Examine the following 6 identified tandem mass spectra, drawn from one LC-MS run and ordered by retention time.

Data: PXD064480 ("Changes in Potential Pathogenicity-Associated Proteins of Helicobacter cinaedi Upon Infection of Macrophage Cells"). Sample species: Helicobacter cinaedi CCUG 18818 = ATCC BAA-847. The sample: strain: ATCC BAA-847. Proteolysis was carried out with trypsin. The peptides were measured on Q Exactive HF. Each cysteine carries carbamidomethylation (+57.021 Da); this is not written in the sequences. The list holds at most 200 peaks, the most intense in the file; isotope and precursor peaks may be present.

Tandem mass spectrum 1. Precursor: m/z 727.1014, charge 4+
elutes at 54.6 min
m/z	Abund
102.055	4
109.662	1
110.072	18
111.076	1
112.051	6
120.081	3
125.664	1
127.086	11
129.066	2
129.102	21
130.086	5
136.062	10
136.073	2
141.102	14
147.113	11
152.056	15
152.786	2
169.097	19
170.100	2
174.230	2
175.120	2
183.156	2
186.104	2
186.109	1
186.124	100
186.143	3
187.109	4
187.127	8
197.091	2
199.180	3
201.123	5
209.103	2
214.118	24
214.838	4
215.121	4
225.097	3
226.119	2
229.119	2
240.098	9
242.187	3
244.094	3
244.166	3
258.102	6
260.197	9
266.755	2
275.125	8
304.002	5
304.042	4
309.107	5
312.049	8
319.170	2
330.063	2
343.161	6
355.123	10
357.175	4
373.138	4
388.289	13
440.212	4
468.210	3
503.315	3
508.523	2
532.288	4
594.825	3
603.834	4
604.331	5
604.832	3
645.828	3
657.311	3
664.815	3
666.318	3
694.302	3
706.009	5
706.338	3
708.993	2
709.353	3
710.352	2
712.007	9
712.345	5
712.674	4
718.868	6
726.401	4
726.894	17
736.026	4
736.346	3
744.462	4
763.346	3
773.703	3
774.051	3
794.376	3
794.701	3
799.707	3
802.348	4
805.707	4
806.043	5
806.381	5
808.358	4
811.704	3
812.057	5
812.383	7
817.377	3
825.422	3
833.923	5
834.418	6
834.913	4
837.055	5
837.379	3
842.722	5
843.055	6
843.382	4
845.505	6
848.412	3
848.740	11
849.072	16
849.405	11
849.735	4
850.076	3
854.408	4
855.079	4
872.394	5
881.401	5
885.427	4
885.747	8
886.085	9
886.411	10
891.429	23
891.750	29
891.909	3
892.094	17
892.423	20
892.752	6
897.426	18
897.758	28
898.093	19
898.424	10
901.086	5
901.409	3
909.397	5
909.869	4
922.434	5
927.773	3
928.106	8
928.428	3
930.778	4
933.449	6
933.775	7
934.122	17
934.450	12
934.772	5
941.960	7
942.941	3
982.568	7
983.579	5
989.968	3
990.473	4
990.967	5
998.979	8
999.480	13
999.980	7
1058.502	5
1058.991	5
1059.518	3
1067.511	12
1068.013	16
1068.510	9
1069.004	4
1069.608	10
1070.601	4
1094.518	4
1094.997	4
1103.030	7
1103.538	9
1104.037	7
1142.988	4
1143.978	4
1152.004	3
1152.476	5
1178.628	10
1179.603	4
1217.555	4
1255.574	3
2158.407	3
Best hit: NVEQDLAHNTDTETEHSHTLQDKLK via the M+2 peak
Probability correct: 99%
Monoisotopic mass: 2902.3693 Da; From protein: Phosphatidate cytidylyltransferase (cdsA, A0AAI8MPL8); Precursor neutral mass: 2904.376 Da (M+2 peak)
Assigned peaks: a2 at 186.124; y23^3+ isotope at 897.758; b2 at 214.118; y15^2+ at 891.429; y1-H2O at 129.102; y23^3+ 2nd isotope at 898.093; y23^3+ at 897.426; imm(H) at 110.072; y18^2+ isotope at 1068.013; y17^2+ isotope at 999.480; y3 at 388.289; y18^2+ at 1067.511; y1 at 147.113; y9 at 1069.608; int(EQD-H2O) at 355.123; y23^3+ 3rd isotope at 898.424; y18^2+ 2nd isotope at 1068.510; y18^3+ at 712.007; y19^2+ isotope at 1103.538; y2 at 260.197; y17^2+ at 998.979; a2 isotope at 187.127; y8 at 982.568; y19^2+ at 1103.030; y16^2+ at 941.960; y17^2+ 2nd isotope at 999.980; y19^2+ 2nd isotope at 1104.037; y14^2+ isotope at 834.418; b3 at 343.161; y16-NH3^2+ at 933.449; y7 at 845.505; y18^3+ isotope at 712.345; y17-H2O^2+ 2nd isotope at 990.967; int(VE-CO) at 201.123; y14^2+ at 833.923; y1-NH3 at 130.086; y18-H2O^2+ at 1058.502; y10^2+ isotope at 604.331; y8 isotope at 983.579; y18^2+ 3rd isotope at 1069.004; y10^2+ at 603.834; y6 at 744.462; y18^3+ 2nd isotope at 712.674; y22^3+ at 854.408; y17-H2O^2+ isotope at 990.473; y19-NH3^2+ at 1094.518; int(EQD) at 373.138; imm(E) at 102.055; b2 isotope at 215.121; int(VEQ) at 357.175; y14^2+ 2nd isotope at 834.913; y17-H2O^2+ at 989.968; int(QD) at 244.094; y10^2+ 2nd isotope at 604.832; y4 at 503.315; y10-H2O^2+ at 594.825; int(HS) at 225.097; y17^3+ at 666.318; y2-H2O at 242.187; b2-NH3 at 197.091; int(VE) at 229.119; int(AH) at 209.103; imm(H) isotope at 111.076

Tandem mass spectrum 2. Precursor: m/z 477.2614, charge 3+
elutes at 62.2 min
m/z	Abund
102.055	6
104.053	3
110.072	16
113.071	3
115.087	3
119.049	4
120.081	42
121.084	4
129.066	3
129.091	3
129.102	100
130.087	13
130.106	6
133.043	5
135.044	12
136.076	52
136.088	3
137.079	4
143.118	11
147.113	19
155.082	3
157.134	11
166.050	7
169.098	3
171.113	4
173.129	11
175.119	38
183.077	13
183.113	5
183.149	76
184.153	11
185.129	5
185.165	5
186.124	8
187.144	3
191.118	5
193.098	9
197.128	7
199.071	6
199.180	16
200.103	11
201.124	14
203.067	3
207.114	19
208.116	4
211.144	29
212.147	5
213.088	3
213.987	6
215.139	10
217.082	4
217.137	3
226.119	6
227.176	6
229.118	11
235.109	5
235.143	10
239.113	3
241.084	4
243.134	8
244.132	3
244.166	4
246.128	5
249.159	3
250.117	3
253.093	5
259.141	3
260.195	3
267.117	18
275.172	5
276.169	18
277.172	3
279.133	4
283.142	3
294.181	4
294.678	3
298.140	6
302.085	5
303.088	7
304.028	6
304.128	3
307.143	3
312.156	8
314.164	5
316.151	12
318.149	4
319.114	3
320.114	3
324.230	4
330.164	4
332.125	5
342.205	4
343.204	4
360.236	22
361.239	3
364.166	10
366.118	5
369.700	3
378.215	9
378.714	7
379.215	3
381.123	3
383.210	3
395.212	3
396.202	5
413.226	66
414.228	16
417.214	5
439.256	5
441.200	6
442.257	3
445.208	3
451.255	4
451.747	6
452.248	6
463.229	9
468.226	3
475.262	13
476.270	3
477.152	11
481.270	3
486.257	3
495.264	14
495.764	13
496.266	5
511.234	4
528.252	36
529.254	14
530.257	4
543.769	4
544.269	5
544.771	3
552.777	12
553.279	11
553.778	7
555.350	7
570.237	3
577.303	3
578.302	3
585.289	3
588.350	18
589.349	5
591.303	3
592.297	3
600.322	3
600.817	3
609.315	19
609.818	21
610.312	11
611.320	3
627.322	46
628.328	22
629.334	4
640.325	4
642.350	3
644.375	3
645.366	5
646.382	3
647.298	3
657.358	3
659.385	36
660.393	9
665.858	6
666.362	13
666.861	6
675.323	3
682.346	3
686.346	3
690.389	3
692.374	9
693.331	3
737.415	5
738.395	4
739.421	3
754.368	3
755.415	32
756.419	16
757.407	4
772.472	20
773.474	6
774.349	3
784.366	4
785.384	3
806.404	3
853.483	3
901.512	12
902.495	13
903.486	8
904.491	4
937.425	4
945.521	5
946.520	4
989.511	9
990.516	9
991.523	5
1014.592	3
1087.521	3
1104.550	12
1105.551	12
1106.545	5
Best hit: PLLDSFKVDHTR via the M+2 peak
Probability correct: 99%
Monoisotopic mass: 1426.7569 Da; From protein: S-ribosylhomocysteine lyase (ygaG, A0AAI8QHG8); Precursor neutral mass: 1428.762 Da (M+2 peak)
Assigned peaks: a2 at 183.149; y3 at 413.226; y5 at 627.322; imm(F) at 120.081; y1 at 175.119; y4 at 528.252; y6 at 755.415; b2 at 211.144; y5 isotope at 628.328; y10^2+ isotope at 609.818; y3^2+ at 207.114; y10^2+ at 609.315; y2 at 276.169; y3 isotope at 414.228; imm(H) at 110.072; y6 isotope at 756.419; int(LL-CO) at 199.180; y4 isotope at 529.254; int(LD-CO) at 201.124; y8^2+ at 495.264; y11^2+ isotope at 666.362; y8^2+ isotope at 495.764; y7 at 902.495; y9 isotope at 1105.551; y9^2+ at 552.777; y9 at 1104.550; int(LDS) at 316.151; y9^2+ isotope at 553.279; int(LD) at 229.118; a2 isotope at 184.153; y8 isotope at 990.516; y8 at 989.511; y6^2+ at 378.215; y6^2+ isotope at 378.714; y9^2+ 2nd isotope at 553.778; int(LDS-H2O) at 298.140; int(LL) at 227.176; y11^2+ at 665.858; y7^2+ isotope at 452.248; y7^2+ at 451.747; y11^2+ 2nd isotope at 666.861; y3-NH3 at 396.202; y8^2+ 2nd isotope at 496.266; y9-NH3^2+ at 544.269; int(SF) at 235.109; y9 2nd isotope at 1106.545; y5^2+ at 314.164; int(DH) at 253.093; y6-H2O at 737.415; y8 2nd isotope at 991.523; b2 isotope at 212.147; b4 at 439.256; y6-NH3 at 738.395; y9-H2O^2+ at 543.769; y5 2nd isotope at 629.334; imm(F) isotope at 121.084; b3 at 324.230; y4 2nd isotope at 530.257; y4-NH3 at 511.234; int(LLD) at 342.205; int(DS) at 203.067; b8-NH3^2+ at 442.257; y9-NH3 at 1087.521; y9-NH3^2+ isotope at 544.771; y3-H2O at 395.212; y6-NH3^2+ at 369.700; y2-NH3 at 259.141; y8-H2O^2+ at 486.257; y11-NH3^2+ at 657.358; int(HT) at 239.113; y6^2+ 2nd isotope at 379.215; y2 isotope at 277.172; y10-H2O^2+ at 600.322

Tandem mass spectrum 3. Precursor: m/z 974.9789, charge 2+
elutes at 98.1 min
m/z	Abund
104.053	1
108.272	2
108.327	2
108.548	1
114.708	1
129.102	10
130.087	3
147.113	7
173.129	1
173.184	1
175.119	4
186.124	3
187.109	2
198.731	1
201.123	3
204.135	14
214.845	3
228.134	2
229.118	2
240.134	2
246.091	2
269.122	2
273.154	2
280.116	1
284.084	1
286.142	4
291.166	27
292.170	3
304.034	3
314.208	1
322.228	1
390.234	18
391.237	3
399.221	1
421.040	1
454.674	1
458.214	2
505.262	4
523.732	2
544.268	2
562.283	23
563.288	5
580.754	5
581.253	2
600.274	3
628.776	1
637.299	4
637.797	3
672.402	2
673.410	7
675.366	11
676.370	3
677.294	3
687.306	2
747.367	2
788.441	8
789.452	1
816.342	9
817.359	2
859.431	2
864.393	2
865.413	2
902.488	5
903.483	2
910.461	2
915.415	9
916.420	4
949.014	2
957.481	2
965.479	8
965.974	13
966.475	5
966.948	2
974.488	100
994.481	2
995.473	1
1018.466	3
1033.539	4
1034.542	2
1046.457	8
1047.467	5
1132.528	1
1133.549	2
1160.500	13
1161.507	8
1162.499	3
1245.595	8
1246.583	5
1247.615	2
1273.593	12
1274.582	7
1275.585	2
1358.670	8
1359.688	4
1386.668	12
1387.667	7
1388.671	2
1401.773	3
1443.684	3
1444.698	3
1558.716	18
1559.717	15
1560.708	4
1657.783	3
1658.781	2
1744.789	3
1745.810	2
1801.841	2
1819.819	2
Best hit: ERANESEVMNIIGDVSGK via the M+1 peak
Probability correct: 98%
Monoisotopic mass: 1946.9368 Da; From protein: Ribose-phosphate pyrophosphokinase (prsA, A0AAI8MN56); Precursor neutral mass: 1947.943 Da (M+1 peak)
Assigned peaks: y3 at 291.166; y6 at 562.283; b14 at 1558.716; y4 at 390.234; b14 isotope at 1559.717; y2 at 204.135; b10 at 1160.500; parent-H2O^2+ isotope at 965.974; b11 at 1273.593; b12 at 1386.668; y7 at 675.366; y1-H2O at 129.102; b8 at 915.415; b7 at 816.342; a11 at 1245.595; b9 at 1046.457; a12 at 1358.670; b10 isotope at 1161.507; parent-H2O^2+ at 965.479; y1 at 147.113; b12 isotope at 1387.667; y6 isotope at 563.288; parent-H2O^2+ 2nd isotope at 966.475; b9 isotope at 1047.467; b10^2+ at 580.754; y9 at 902.488; b8 isotope at 916.420; b11^2+ at 637.299; y5 at 505.262; b14 2nd isotope at 1560.708; int(IGD) at 286.142; y10 at 1033.539; b11^2+ isotope at 637.797; y7 isotope at 676.370; y1-NH3 at 130.087; y2-H2O at 186.124; b15 at 1657.783; int(EV-CO) at 201.123; b13 at 1443.684; a9 at 1018.466; b13 isotope at 1444.698; y3 isotope at 292.170; b5 at 600.274; y4 isotope at 391.237; b15 isotope at 1658.781; b16-NH3^2+ at 864.393; int(MN) at 246.091; b10^2+ isotope at 581.253; b9^2+ at 523.732; b12 2nd isotope at 1388.671; y3-H2O at 273.154; y6-H2O at 544.268; b6 at 687.306; y10 isotope at 1034.542; int(NI) at 228.134; b17 at 1801.841; y2-NH3 at 187.109; int(EV) at 229.118; b2-NH3 at 269.122; int(IIGD) at 399.221; b11-NH3^2+ at 628.776; imm(M) at 104.053

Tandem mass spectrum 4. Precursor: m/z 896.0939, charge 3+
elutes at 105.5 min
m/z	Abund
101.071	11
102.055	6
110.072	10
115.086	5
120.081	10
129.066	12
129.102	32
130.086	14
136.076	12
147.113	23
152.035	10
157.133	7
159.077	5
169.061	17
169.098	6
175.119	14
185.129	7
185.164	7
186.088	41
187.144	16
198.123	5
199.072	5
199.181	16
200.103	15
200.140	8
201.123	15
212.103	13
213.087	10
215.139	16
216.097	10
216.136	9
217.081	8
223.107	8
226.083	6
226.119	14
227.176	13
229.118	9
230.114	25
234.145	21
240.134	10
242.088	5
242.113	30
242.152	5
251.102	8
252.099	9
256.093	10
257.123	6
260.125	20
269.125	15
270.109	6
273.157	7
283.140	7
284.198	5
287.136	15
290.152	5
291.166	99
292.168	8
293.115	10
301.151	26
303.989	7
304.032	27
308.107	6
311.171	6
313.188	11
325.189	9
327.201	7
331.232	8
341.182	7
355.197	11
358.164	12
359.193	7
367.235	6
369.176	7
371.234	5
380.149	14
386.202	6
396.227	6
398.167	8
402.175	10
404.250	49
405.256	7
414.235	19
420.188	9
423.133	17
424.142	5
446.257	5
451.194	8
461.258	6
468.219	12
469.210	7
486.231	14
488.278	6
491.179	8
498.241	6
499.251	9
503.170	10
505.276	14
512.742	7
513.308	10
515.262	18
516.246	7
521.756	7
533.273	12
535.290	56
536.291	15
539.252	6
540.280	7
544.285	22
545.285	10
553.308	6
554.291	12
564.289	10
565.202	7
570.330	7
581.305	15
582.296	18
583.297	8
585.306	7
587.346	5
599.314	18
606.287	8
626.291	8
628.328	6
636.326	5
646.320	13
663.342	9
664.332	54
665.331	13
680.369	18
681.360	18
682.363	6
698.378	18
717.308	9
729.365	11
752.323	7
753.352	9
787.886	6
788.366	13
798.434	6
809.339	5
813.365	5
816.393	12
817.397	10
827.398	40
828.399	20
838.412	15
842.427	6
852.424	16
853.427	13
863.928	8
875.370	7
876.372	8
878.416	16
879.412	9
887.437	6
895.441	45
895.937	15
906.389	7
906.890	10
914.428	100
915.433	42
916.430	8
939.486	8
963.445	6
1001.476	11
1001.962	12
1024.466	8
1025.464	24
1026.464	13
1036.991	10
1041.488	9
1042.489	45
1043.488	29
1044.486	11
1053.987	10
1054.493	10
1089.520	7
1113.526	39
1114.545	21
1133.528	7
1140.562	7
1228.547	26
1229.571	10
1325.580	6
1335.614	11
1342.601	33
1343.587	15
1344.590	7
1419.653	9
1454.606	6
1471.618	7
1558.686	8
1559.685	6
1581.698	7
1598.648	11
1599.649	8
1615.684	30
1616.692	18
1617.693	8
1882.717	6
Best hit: GQTQALVSATLGSENDAQSYEMLGSK via the M+1 peak
Probability correct: 99%
Monoisotopic mass: 2684.2599 Da; From protein: Polyribonucleotide nucleotidyltransferase (pnp, A0AAI8MHJ3); Precursor neutral mass: 2685.260 Da (M+1 peak)
Assigned peaks: y8 at 914.428; y3 at 291.166; y5 at 535.290; y6 at 664.332; y4 at 404.250; y9 at 1042.489; y8 isotope at 915.433; b2 at 186.088; y7 at 827.398; y10 at 1113.526; y12 at 1342.601; y1-H2O at 129.102; int(SAT-H2O) at 242.113; y15 at 1615.684; y9 isotope at 1043.488; y11 at 1228.547; int(TQA) at 301.151; int(QT) at 230.114; y9-NH3 at 1025.464; y1 at 147.113; y2 at 234.145; int(SAT) at 260.125; y7 isotope at 828.399; int(TQAL) at 414.235; b7-NH3 at 681.360; b7 at 698.378; y15 isotope at 1616.692; b7-H2O at 680.369; b6 at 599.314; b2-NH3 at 169.061; int(TL-CO) at 187.144; int(TL) at 215.139; b3 at 287.136; b6-H2O at 581.305; y5 isotope at 536.291; int(QA) at 200.103; b3-H2O at 269.125; y1-NH3 at 130.086; b5 at 486.231; y6-H2O at 646.320; int(QT-H2O) at 212.103; y6 isotope at 665.331; y9-NH3 isotope at 1026.464; imm(Y) at 136.076; b5-H2O at 468.219; imm(Q) at 101.071; int(QAL) at 313.188; y9 2nd isotope at 1044.486; y15-NH3 at 1598.648; int(QS) at 216.097; int(YE) at 293.115; y2-H2O at 216.136; y9-H2O at 1024.466; y8 2nd isotope at 916.430; y3 isotope at 292.168; int(SY-CO) at 223.107; b10-H2O at 939.486; int(SE) at 217.081; y15-NH3 isotope at 1599.649; int(SY) at 251.102; y15 2nd isotope at 1617.693; b4-NH3 at 398.167; y4 isotope at 405.256; int(AL) at 185.129; y9-H2O^2+ at 512.742; int(AL-CO) at 157.133; y3-H2O at 273.157; b5-NH3 at 469.210; int(VSAT) at 359.193; int(TQA-H2O) at 283.140; y12-NH3 at 1325.580; imm(E) at 102.055; b7-NH3 isotope at 682.363; y13-NH3 at 1454.606; b3-NH3 at 270.109; int(SE-H2O) at 199.072; int(SA) at 159.077; int(ALV) at 284.198

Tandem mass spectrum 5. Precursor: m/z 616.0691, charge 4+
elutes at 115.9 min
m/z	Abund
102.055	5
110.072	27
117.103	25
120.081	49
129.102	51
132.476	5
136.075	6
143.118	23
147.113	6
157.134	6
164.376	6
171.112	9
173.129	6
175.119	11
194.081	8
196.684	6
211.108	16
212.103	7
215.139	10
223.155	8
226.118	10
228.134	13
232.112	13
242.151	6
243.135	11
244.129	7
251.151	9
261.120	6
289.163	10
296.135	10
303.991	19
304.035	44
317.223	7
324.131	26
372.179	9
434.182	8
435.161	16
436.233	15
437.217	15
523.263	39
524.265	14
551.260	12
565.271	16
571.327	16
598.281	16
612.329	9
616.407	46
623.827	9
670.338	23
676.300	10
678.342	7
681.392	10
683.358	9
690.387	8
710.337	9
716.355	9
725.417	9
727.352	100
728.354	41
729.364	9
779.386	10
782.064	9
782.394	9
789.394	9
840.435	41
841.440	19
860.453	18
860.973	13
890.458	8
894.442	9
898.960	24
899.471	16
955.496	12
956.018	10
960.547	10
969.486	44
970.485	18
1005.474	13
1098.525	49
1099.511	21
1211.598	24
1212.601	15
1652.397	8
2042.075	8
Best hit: VQN(+0.98)AHLGAITDKLEEIGFSFNR via the M+1 peak
Probability correct: 90%
Monoisotopic mass: 2459.2445 Da; From protein: UDP-N-acetylglucosamine 1-carboxyvinyltransferase (murA, A0AAI8MMJ4); Precursor neutral mass: 2460.247 Da (M+1 peak)
Assigned peaks: y6 at 727.352; imm(F) at 120.081; y9 at 1098.525; y8 at 969.486; y6 isotope at 728.354; y7 at 840.435; y4 at 523.263; imm(H) at 110.072; int(N(+0.98)AH) at 324.131; y16^2+ at 898.960; y10 at 1211.598; y5 at 670.338; int(LG-CO) at 143.118; y7 isotope at 841.440; y8 isotope at 970.485; b2-NH3 at 211.108; y3 at 436.233; int(N(+0.98)AHL) at 437.217; y10 isotope at 1212.601; y4 isotope at 524.265; b2 at 228.134; b5 at 551.260; y17^2+ at 955.496; int(LE) at 243.135; y1 at 175.119; int(IT) at 215.139; y2 at 289.163; int(LEE) at 372.179; int(HL) at 251.151; int(LG) at 171.112; y6-NH3 at 710.337; int(HL-CO) at 223.155; y16-NH3^2+ at 890.458; int(DK) at 244.129; int(LGA) at 242.151; imm(E) at 102.055

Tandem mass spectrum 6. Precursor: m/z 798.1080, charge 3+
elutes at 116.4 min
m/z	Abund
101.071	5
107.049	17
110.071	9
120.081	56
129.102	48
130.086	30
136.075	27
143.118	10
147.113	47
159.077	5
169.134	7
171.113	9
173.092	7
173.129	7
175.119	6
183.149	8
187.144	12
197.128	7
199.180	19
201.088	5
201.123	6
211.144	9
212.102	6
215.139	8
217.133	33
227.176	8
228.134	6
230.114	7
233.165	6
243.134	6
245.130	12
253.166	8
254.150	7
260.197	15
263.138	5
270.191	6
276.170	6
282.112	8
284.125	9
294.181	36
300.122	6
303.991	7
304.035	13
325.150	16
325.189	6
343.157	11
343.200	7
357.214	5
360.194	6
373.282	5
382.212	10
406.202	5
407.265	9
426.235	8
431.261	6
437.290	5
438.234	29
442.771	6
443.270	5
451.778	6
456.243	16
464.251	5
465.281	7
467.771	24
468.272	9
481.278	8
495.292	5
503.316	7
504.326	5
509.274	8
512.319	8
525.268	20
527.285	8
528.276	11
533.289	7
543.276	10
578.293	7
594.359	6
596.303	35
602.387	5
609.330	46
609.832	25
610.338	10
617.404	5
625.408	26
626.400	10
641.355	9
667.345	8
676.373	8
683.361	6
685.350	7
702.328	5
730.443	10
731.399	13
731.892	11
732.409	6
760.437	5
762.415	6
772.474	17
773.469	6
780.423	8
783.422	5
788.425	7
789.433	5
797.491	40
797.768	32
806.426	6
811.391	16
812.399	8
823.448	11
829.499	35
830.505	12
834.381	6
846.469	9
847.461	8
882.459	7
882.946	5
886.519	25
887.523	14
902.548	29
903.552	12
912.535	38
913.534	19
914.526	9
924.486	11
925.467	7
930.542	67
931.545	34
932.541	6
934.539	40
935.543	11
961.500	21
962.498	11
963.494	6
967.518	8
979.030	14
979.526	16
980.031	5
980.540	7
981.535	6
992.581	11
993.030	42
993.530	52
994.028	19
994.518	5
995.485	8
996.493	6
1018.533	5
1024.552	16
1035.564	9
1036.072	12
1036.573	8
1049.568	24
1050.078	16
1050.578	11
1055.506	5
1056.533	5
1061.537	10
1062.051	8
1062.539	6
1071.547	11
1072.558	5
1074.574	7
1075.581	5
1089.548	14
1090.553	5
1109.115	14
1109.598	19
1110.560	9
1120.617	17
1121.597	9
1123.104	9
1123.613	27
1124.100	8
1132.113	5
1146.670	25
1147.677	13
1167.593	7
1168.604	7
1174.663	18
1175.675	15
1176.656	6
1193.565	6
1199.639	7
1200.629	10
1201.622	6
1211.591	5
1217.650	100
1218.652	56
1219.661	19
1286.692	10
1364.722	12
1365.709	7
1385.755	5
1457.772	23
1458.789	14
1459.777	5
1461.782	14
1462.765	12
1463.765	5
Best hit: IRELIFGTPFPADLREEIFK via the M+1 peak
Probability correct: 99%
Monoisotopic mass: 2390.2998 Da; From protein: Phosphoenolpyruvate synthase (ppsA, A0AAI8QG50); Precursor neutral mass: 2391.302 Da (M+1 peak)
Assigned peaks: y10 at 1217.650; b8 at 930.542; imm(F) at 120.081; y10 isotope at 1218.652; b17^2+ isotope at 993.530; y1-H2O at 129.102; y1 at 147.113; y10^2+ at 609.330; b17^2+ at 993.030; y7 at 934.539; b8-H2O at 912.535; y2 at 294.181; b7 at 829.499; b8 isotope at 931.545; int(PF-CO) at 217.133; y1-NH3 at 130.086; a8 at 902.548; b19^2+ isotope at 1123.613; b5 at 625.408; y10^2+ isotope at 609.832; a10 at 1146.670; y7^2+ at 467.771; y8 at 1049.568; b13 at 1457.772; b17^2+ 2nd isotope at 994.028; b8-H2O isotope at 913.534; int(LI-CO) at 199.180; y10 2nd isotope at 1219.661; b10 at 1174.663; b6 at 772.474; y9 at 1120.617; b10 isotope at 1175.675; y12 at 1461.782; a10 isotope at 1147.677; y12^2+ at 731.399; int(PF) at 245.130; b7 isotope at 830.505; y11 at 1364.722; a8 isotope at 903.552; y8 isotope at 1050.578; y7 isotope at 935.543; int(LREE) at 528.276; y10^2+ 2nd isotope at 610.338; b3-NH3 at 382.212; y10-NH3 at 1200.629; b19^2+ at 1123.104; y7^2+ isotope at 468.272; int(PAD) at 284.125; y3 at 407.265; int(EL-CO) at 215.139; b4 at 512.319; int(LI) at 227.176; b2-NH3 at 253.166; y10-H2O at 1199.639; int(EL) at 243.134; b8 2nd isotope at 932.541; y2-H2O at 276.170; b2 at 270.191; y10-NH3 isotope at 1201.622; int(GT) at 159.077; b4-NH3 at 495.292